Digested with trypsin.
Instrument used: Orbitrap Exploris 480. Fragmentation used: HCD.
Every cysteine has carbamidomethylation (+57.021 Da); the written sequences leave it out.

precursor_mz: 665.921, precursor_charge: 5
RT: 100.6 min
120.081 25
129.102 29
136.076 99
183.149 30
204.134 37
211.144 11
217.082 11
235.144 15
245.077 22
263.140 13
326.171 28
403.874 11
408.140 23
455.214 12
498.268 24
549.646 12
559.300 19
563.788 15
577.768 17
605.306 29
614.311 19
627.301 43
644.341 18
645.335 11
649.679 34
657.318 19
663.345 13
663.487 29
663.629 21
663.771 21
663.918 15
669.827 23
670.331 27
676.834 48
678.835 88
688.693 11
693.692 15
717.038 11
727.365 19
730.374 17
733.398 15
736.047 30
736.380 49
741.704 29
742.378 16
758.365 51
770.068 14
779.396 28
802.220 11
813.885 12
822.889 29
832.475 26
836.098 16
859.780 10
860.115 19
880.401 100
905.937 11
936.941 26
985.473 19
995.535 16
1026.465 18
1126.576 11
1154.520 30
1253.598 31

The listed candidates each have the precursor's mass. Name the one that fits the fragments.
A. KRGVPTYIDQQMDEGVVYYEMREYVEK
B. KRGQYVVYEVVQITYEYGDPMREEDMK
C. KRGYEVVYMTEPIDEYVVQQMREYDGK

C: KRGYEVVYMTEPIDEYVVQQMREYDGK.

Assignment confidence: 99%
Marked peaks:
y1-H2O 129.102
imm(Y) 136.076
PI-CO internal 183.149
y2 204.134
PI internal 211.144
DE-CO internal 217.082
VY-CO internal 235.144
DE internal 245.077
VY internal 263.140
PID internal 326.171
DEY internal 408.140
EPID internal 455.214
b8^2 498.268
b9^2 563.788
y9^2 577.768
b10-H2O^2 605.306
b10^2 614.311
y10^2 627.301
y16^3 657.318
b11-H2O^2 669.827
b11-H2O^2 isotope 670.331
y11^2 676.834
b11^2 678.835
b12^2 727.365
b6 733.398
y12^2 758.365
y13-H2O^2 813.885
y13^2 822.889
b7 832.475
y14^2 880.401
b15^2 905.937
y15^2 936.941
y16^2 985.473
b8 995.535
y8 1026.465
b9 1126.576
y9 1154.520
y10 1253.598